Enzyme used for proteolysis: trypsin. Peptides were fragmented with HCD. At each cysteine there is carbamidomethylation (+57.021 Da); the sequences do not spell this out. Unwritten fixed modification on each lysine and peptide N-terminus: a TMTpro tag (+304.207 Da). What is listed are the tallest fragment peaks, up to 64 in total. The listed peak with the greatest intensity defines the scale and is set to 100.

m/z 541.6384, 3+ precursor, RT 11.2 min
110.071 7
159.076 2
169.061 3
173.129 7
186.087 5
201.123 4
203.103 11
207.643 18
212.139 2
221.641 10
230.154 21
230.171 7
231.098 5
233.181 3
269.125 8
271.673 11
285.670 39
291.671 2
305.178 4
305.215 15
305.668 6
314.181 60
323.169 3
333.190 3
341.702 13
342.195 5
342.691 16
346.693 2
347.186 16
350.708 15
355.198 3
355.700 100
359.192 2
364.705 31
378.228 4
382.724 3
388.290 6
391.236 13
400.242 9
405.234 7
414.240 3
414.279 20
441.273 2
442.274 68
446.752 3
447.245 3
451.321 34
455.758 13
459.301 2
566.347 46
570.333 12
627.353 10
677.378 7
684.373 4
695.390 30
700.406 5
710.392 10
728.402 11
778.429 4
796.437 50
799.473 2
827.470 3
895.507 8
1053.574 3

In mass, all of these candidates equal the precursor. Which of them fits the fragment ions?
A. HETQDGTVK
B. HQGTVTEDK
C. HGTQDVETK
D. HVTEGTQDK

Final answer: B, HQGTVTEDK. Matched ions (b and y): 3 for A, 16 for B, 6 for C and 4 for D.

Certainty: almost certain
Labelled peaks:
  451.321 y1
  566.347 y2
  695.390 y3
  796.437 y4
  895.507 y5
  1053.574 y7
  442.274 b1
  221.641 b1(2+)
  570.333 b2
  285.670 b2(2+)
  627.353 b3
  314.181 b3(2+)
  728.402 b4
  364.705 b4(2+)
  827.470 b5
  414.240 b5(2+)
  677.378 y3-H2O
  778.429 y4-H2O
  305.178 b3-H2O(2+)
  305.668 b3-NH3(2+)
  710.392 b4-H2O
  355.700 b4-H2O(2+)
  405.234 b5-H2O(2+)
  455.758 b6-H2O(2+)
  414.279 a1
  700.406 a4
  799.473 a5
  159.076 internal GT
  173.129 internal TV-CO
  186.087 internal QG
  201.123 internal TV
  203.103 internal TE-CO
  231.098 internal TE
  359.192 internal GTVT
  110.071 imm H
  305.215 whole tag